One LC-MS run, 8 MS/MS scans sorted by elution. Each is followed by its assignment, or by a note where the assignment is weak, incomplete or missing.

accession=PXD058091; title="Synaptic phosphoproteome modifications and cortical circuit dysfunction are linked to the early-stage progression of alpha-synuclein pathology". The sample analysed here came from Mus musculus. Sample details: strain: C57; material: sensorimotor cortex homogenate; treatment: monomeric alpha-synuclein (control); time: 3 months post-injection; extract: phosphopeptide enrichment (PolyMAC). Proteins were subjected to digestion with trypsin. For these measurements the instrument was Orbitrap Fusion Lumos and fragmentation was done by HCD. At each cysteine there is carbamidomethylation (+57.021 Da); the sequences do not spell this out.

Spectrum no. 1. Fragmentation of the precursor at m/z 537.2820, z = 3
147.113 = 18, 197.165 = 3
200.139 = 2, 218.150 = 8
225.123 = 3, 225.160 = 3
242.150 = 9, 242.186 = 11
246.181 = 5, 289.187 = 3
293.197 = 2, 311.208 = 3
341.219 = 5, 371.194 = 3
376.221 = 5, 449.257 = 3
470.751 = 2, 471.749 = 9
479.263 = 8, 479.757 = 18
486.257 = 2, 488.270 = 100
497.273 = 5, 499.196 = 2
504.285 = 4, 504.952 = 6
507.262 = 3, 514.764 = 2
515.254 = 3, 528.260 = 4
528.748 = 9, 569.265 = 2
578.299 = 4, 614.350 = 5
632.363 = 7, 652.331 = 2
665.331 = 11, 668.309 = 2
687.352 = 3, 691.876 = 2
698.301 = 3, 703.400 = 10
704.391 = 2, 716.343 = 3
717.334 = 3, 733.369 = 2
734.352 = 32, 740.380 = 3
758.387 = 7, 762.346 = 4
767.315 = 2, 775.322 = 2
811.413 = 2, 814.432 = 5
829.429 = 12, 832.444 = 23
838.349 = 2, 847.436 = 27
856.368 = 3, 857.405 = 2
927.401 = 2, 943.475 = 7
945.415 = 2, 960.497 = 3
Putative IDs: no reliable match
A peptide near this m/z would explain some peaks: IQEAGTEVVK (2+, m/z 537.30): y1 at 147.113 | b2 at 242.150 | y2 at 246.181 | b3 at 371.194 | y6 at 632.363 | y7 at 703.400 | y8 at 832.444 | y9 at 960.497

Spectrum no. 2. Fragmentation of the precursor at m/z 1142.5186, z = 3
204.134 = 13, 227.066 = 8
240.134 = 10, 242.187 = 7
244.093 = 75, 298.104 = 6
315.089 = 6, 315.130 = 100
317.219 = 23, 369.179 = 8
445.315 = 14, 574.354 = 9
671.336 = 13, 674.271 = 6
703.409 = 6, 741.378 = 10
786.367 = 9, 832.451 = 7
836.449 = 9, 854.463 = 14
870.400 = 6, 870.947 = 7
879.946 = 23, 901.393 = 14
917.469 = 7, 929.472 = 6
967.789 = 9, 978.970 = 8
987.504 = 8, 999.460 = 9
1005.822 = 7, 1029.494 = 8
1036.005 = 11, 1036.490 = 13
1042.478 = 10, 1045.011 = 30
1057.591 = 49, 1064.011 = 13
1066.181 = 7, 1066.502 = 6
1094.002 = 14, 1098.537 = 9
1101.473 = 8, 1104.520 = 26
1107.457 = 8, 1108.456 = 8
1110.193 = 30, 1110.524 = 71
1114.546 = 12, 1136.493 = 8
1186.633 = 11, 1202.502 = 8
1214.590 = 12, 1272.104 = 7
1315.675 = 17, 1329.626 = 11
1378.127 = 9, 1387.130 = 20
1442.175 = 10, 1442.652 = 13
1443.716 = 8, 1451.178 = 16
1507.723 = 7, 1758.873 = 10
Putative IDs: no reliable match

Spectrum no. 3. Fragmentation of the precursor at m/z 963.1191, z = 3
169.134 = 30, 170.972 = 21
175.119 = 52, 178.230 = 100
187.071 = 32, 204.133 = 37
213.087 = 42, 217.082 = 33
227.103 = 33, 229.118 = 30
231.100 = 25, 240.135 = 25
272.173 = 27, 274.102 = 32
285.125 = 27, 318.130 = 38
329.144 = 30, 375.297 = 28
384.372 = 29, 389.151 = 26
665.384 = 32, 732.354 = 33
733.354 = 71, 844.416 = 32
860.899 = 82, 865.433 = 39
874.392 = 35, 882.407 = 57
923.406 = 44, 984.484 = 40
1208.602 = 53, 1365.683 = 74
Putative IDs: no peptide assigned

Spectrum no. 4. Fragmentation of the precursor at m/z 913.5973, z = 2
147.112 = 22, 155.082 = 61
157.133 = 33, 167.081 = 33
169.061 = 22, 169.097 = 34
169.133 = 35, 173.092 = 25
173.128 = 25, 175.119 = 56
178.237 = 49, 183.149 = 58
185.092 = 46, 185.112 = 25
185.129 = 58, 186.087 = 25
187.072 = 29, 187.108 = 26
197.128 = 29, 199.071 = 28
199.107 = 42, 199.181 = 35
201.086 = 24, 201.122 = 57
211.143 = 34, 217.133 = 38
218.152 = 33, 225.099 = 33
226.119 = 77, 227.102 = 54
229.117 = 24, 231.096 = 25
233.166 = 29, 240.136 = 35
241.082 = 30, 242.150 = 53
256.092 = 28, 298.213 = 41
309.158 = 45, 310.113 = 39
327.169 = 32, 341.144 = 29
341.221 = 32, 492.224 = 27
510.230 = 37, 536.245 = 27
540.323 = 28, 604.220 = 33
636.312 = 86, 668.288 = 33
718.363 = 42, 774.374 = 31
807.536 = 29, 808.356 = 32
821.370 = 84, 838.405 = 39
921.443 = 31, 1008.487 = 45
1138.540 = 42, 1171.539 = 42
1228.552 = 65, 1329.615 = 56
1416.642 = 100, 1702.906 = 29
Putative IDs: unidentified

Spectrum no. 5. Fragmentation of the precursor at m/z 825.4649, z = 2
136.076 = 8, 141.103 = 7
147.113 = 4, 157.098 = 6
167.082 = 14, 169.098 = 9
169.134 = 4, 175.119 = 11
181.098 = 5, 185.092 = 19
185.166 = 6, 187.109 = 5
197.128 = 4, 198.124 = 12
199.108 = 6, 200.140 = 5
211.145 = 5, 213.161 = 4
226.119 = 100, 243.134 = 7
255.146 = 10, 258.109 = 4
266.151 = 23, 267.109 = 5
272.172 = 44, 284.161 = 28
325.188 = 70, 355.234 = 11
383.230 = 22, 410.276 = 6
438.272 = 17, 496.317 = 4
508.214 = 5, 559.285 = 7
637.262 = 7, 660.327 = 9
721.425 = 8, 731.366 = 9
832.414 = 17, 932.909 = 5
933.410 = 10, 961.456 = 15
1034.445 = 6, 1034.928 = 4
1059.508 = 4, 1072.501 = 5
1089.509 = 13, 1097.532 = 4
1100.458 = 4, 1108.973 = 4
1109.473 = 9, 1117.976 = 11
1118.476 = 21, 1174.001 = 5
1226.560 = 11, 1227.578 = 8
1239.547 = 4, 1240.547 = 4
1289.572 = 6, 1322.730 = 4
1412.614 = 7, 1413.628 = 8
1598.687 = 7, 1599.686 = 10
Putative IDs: unknown

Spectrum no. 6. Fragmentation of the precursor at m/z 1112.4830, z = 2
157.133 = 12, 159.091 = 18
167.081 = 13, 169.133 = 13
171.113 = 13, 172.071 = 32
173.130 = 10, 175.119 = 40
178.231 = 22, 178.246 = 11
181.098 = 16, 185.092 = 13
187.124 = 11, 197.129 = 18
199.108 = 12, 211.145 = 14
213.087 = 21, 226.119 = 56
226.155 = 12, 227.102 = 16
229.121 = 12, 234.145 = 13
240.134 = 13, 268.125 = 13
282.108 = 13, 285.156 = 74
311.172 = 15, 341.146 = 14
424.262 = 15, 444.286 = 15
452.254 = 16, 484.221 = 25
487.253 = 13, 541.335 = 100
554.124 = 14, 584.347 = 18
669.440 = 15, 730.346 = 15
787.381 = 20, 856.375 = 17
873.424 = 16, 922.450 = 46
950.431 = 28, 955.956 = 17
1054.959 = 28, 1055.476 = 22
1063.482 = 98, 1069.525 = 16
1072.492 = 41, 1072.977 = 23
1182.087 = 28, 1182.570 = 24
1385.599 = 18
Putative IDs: unassigned

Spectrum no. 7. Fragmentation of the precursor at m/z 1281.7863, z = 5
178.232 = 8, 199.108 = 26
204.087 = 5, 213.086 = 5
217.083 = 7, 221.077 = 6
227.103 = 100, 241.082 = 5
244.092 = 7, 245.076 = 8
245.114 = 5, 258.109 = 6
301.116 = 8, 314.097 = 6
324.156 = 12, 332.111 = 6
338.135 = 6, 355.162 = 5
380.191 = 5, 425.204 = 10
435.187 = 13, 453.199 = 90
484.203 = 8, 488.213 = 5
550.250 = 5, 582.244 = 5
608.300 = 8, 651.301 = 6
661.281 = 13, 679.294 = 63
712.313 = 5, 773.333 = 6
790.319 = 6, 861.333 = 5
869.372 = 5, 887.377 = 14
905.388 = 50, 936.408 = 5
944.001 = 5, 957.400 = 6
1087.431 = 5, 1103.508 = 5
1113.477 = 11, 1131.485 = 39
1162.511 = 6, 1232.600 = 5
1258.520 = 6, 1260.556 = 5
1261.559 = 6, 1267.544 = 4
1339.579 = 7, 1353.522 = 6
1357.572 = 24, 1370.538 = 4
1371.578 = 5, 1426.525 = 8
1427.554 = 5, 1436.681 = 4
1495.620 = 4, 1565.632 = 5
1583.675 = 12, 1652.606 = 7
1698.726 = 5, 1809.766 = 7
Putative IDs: unassigned

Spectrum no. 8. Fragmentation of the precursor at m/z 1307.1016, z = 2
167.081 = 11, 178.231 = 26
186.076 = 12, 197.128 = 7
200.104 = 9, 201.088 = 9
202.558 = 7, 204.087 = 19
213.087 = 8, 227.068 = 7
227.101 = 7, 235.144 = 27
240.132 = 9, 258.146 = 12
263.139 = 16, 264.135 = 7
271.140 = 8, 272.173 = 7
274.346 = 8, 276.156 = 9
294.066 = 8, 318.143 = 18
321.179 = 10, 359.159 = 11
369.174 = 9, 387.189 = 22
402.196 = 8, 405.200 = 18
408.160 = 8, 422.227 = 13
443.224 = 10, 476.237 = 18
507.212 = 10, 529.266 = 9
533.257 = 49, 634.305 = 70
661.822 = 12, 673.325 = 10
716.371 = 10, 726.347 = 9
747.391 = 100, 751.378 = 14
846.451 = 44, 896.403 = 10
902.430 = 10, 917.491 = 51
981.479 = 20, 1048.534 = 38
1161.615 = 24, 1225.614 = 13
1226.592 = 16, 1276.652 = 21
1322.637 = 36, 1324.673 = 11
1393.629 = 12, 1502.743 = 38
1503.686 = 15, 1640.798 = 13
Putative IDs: none found